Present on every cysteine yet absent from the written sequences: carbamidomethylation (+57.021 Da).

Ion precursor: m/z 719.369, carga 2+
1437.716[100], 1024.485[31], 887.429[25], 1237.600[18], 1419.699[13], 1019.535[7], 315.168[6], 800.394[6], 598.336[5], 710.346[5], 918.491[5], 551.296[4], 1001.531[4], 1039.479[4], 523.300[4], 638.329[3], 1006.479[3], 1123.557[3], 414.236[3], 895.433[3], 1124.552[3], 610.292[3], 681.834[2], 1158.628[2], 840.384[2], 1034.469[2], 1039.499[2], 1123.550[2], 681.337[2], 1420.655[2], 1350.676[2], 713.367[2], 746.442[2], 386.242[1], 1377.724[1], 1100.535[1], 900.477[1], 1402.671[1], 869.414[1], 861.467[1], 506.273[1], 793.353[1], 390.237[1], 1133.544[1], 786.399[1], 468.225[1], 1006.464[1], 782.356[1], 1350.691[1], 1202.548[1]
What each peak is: {"y4": 598.336, "y5 +D": 713.367, "y6 +S": 800.394, "y7 +S": 887.429, "y8 +H": 1024.485, "y9 +V": 1123.550, "y10 +N": 1237.600, "y11 +I": 1350.676, "b3 +SIN": 315.168, "b4 +V": 414.236, "b5 +H": 551.296, "b6 +S": 638.329, "b8 +SD": 840.384, "b10 +IF": 1100.535, "y3-17": 468.225, "y7-18": 869.414, "y8-18": 1006.479, "y10-18^2": 610.292, "a4": 386.242, "a5": 523.300, "precursor-18^2": 710.346, "precursor": 1437.716, "y9+i": 1124.552}
Rank 1: SINVHSSDIFYR, 90%
Modifications: none | Formula: C64H96N18O20 | Calculated monoisotopic mass: 1436.7048 Da | Bonds covered: 9 of 11 | Organism: Chryseobacterium nematophagum | Neutral mass: 1436.723 Da

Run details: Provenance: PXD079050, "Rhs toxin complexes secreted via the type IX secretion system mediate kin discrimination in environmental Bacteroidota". The biological source of the sample is Chryseobacterium nematophagum. Enzyme: trypsin. For these measurements the instrument was timsTOF HT.